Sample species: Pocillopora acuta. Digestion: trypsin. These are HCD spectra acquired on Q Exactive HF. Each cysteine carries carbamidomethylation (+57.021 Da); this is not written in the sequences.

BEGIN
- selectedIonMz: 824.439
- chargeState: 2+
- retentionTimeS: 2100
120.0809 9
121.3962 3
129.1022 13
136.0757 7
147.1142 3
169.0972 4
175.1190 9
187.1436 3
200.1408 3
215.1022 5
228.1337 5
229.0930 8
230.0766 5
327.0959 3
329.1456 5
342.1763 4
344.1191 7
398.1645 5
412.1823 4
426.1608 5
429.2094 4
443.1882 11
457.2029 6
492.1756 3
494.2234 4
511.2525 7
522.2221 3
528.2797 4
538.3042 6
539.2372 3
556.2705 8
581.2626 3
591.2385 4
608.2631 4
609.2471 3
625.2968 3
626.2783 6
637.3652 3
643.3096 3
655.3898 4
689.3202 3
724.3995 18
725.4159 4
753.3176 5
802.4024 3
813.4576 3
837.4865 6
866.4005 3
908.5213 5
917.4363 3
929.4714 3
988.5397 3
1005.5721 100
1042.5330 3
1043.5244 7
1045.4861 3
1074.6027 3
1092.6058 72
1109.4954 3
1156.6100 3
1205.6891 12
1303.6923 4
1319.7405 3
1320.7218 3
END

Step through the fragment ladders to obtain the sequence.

The neutral mass is 1646.863 Da for the 2+ precursor at m/z 824.439.

y ladder (C-terminus first), start = water + proton (19.018):
y1 175.1190: +156.1012 = R
y(n) 538.3042: +363.1852 = residues left unassigned
y(n) 637.3652: +99.0610 = V
y(n) 724.3995: +87.0343 = S
y(n) 837.4865: +113.0870 = L/I
y(n) 908.5213: +71.0348 = A
y(n) 1005.5721: +97.0508 = P
y(n) 1092.6058: +87.0337 = S
y(n) 1205.6891: +113.0833 = L/I
y(n) 1319.7405: +114.0514 = N
Intact peptide (MH+) less the final y ion: 328.13 = residues left unassigned

With a proton (1.007) as the starting point, the b ladder from the N-terminus reads:
b2 215.1022: +214.0949 = a gap that fits D + V (order open)
b3 329.1456: +114.0434 = N
b4 443.1882: +114.0426 = N
b5 556.2705: +113.0823 = L/I
b6 643.3096: +87.0391 = S

The steps fix {214.0949}NNLSPALSV{363.1852}R, where a mass stands for residues that they leave open. Each L may be isoleucine.

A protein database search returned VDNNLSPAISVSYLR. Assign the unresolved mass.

VD accounts for the 214.0949 gap (calc. 214.095).
SYL accounts for the 363.1852 gap (calc. 363.179).
Its calculated mass is 1646.863 Da, and the precursor gives 1646.863.

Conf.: very high, 99%
Assignments: 136.0757 -> imm. Y | 169.0972 -> int. PA | 175.1190 -> y1 | 200.1408 -> int. NL-CO | 215.1022 -> b2 | 228.1337 -> int. NL | 229.0930 -> int. NN | 230.0766 -> int. DN | 329.1456 -> b3 | 342.1763 -> int. NNL | 344.1191 -> int. DNN | 426.1608 -> b4-NH3 | 429.2094 -> int. NNLS | 443.1882 -> b4 | 457.2029 -> int. DNNL | 528.2797 -> a5 | 538.3042 -> y4 | 556.2705 -> b5 | 625.2968 -> b6-H2O | 626.2783 -> b6-NH3 | 637.3652 -> y5 | 643.3096 -> b6 | 724.3995 -> y6 | 837.4865 -> y7 | 908.5213 -> y8 | 988.5397 -> y9-NH3 | 1005.5721 -> y9 | 1074.6027 -> y10-H2O | 1092.6058 -> y10 | 1205.6891 -> y11 | 1319.7405 -> y12